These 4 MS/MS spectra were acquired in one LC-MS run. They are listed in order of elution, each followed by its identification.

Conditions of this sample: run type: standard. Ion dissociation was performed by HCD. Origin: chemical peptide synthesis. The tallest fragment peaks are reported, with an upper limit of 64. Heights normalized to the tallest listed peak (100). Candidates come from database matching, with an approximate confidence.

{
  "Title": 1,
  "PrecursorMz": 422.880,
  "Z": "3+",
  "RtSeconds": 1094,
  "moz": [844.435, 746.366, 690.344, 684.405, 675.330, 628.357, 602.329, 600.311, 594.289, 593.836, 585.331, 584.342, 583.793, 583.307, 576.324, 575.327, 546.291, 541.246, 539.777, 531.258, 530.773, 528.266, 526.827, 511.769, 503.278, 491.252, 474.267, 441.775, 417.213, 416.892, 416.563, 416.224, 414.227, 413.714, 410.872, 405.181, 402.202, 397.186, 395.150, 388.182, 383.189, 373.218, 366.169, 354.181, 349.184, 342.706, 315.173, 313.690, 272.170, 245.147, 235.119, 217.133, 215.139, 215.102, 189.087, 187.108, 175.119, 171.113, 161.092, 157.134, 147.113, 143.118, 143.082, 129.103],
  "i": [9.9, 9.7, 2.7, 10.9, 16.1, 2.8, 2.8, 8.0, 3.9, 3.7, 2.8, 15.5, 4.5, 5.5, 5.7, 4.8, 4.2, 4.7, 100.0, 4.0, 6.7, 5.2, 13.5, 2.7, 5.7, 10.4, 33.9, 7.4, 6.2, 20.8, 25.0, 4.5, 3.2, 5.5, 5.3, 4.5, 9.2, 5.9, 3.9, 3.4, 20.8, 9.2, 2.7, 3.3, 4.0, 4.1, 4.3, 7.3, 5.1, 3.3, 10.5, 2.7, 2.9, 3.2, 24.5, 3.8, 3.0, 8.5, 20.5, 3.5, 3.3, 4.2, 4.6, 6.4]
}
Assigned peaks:
175.119  y1
272.170  y2
373.218  y3
474.267  y4
684.405  y6
342.706  y6++
844.435  y7
491.252  y8++
539.777  y9++
189.087  b2
397.186  b7++
413.714  y7-H2O++
530.773  y9-H2O++
388.182  b7-H2O++
161.092  a2
215.139  internal LT
235.119  internal PH
395.150  internal PHC(cam)
Assignment: TSPHC(cam)PLTTPR
Match confidence: 99%
Modifications: carbamidomethylation on C5
Chemical formula: C53H87N17O17S
Calculated mass: 1265.6187 Da
Bonds covered: 8 of 10

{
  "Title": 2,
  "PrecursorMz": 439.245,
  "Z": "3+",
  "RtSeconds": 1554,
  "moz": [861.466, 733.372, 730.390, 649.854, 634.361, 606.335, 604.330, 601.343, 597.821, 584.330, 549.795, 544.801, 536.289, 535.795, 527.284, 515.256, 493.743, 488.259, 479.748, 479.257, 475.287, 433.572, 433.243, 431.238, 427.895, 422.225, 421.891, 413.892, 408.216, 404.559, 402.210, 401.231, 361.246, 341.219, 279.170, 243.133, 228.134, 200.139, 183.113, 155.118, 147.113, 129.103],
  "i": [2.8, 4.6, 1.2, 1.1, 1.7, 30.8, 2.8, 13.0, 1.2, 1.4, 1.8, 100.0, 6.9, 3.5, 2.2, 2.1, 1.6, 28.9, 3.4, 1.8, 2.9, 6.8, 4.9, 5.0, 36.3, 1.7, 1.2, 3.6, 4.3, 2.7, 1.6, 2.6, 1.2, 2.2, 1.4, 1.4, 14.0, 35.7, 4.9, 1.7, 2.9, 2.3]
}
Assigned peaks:
147.113  y1
361.246  y3
475.287  y4
604.330  y5
733.372  y6
861.466  y7
431.238  y7++
488.259  y8++
544.801  y9++
601.343  y10++
401.231  y10+++
228.134  b2
341.219  b3
129.103  y1-H2O
479.257  y8-H2O++
479.748  y8-NH3++
535.795  y9-H2O++
536.289  y9-NH3++
200.139  a2
433.243  parent-H2O+++
433.572  parent-NH3+++
Assignment: NLLNKEENTLK
Match confidence: 99%
Modifications: none
Chemical formula: C56H98N16O20
Calculated mass: 1314.7143 Da
Bonds covered: 9 of 10

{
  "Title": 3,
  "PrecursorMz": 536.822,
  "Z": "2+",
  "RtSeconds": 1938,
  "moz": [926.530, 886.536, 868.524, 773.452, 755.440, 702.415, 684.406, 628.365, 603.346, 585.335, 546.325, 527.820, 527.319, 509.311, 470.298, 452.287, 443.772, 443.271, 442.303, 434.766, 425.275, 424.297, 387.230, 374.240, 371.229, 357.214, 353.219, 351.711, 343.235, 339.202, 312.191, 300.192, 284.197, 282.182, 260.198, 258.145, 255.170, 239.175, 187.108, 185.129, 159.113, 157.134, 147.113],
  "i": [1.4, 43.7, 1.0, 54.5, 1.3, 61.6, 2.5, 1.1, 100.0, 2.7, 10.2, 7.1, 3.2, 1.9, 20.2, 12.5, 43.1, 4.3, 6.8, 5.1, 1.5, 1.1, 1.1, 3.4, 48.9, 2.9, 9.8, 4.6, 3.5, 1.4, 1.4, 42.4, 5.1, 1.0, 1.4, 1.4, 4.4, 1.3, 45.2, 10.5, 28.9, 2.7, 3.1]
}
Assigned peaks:
147.113  y1
260.198  y2
374.240  y3
546.325  y5
603.346  y6
702.415  y7
351.711  y7++
773.452  y8
387.230  y8++
886.536  y9
443.772  y9++
187.108  b2
300.192  b3
371.229  b4
470.298  b5
527.319  b6
628.365  b7
926.530  b10
357.214  y3-NH3
585.335  y6-H2O
684.406  y7-H2O
755.440  y8-H2O
868.524  y9-H2O
434.766  y9-H2O++
282.182  b3-H2O
353.219  b4-H2O
452.287  b5-H2O
509.311  b6-H2O
159.113  a2
343.235  a4
442.303  a5
527.820  parent-H2O++
157.134  internal LA-CO
185.129  internal LA
258.145  internal VGT
284.197  internal VLA
Assignment: SVLAVGTANIK
Match confidence: 99%
Modifications: none
Chemical formula: C47H85N13O15
Calculated mass: 1071.6288 Da
Bonds covered: 9 of 10

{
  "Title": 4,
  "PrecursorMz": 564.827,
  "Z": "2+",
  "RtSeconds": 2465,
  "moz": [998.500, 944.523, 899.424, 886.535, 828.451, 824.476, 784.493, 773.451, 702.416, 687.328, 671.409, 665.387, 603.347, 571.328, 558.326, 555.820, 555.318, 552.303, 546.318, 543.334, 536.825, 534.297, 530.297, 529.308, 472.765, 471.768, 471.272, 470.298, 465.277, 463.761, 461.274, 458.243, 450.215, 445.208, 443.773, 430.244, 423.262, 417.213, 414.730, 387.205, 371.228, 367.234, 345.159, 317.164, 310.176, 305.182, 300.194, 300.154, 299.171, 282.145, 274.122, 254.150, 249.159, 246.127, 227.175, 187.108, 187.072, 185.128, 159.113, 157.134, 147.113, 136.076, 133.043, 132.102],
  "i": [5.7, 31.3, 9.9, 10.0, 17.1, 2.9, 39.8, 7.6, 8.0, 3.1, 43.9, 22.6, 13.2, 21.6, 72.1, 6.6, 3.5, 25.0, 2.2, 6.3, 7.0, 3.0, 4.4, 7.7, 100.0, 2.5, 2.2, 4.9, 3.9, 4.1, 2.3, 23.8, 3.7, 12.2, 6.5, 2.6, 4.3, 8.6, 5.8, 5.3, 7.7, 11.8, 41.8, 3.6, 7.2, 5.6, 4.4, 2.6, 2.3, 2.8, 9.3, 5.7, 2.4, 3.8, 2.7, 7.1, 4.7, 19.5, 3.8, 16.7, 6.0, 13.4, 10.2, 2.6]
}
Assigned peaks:
147.113  y1
305.182  y3
461.274  y5
558.326  y6
671.409  y7
784.493  y8
944.523  y9
472.765  y9++
529.308  y10++
185.128  b2
345.159  b3
458.243  b4
571.328  b5
824.476  b8
463.761  y9-H2O++
157.134  a2
317.164  a3
543.334  a5
555.820  parent-H2O++
227.175  internal IL
246.127  internal LC(cam)-CO
254.150  internal PGV
274.122  internal LC(cam)
367.234  internal LPGV
387.205  internal LC(cam)I
133.043  imm(C(cam))
Assignment: ALC(cam)ILPGVGTK
Match confidence: 99%
Modifications: carbamidomethylation on C3
Chemical formula: C50H89N13O14S
Calculated mass: 1127.6373 Da
Bonds covered: 8 of 10